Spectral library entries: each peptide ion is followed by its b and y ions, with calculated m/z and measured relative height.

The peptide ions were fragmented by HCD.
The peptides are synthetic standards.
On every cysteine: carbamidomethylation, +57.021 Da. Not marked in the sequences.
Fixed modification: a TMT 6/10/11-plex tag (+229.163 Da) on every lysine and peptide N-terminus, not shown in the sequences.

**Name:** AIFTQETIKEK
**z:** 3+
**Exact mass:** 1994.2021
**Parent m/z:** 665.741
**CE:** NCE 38
mz           Abund        annotation
--------------------------------------
1020.556     857          b7
975.660      857          y4
862.576      2285         y3
848.008      2285         y10^2
810.474      1428         b10^2
791.466      4855         y9^2
790.466      1142         b5
745.953      857          b9^2
717.932      3427         y8^2
662.407      1428         b4
603.379      1142         y6^2
561.360      2856         b3
538.858      3142         y5^2
505.318      2856         y2
488.334      1999         y4^2
431.792      1142         y3^2
414.291      4570         b2
376.276      9999         y1
301.207      5712         b1

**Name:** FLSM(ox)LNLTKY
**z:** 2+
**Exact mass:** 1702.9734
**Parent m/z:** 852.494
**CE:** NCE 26
mz           Abund        annotation
--------------------------------------
867.514      3332         y5
761.957      9999         b9^2
640.387      3332         y3
539.339      3332         y2
490.323      6664         b2
377.239      6664         b1

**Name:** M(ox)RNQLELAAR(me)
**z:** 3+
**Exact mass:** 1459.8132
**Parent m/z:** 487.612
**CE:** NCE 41
mz           Abund        annotation
--------------------------------------
928.521      1400         y8
814.478      1200         y7
686.420      3200         y6
573.336      9398         y5
565.813      500          b7^2
542.815      5497         y9^2
509.271      1200         b6^2
444.293      7900         y4
331.209      4299         y3
324.178      300          b3^2
260.172      1500         y2
222.650      200          y4^2
189.135      9999         y1

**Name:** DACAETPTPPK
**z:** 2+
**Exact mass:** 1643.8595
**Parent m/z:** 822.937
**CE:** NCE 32
mz           Abund        annotation
--------------------------------------
1300.677     200          y10
1229.640     200          y9
1075.493     1899         b8
1069.609     300          y8
998.572      300          y7
974.445      100          b7
877.392      3501         b6
869.529      1200         y6
776.345      3401         b5
768.482      3200         y5
671.429      500          y4
647.302      1300         b4
576.265      1600         b3
570.381      9999         y3
473.328      1400         y2
416.234      1100         b2
376.276      3200         y1
345.197      1899         b1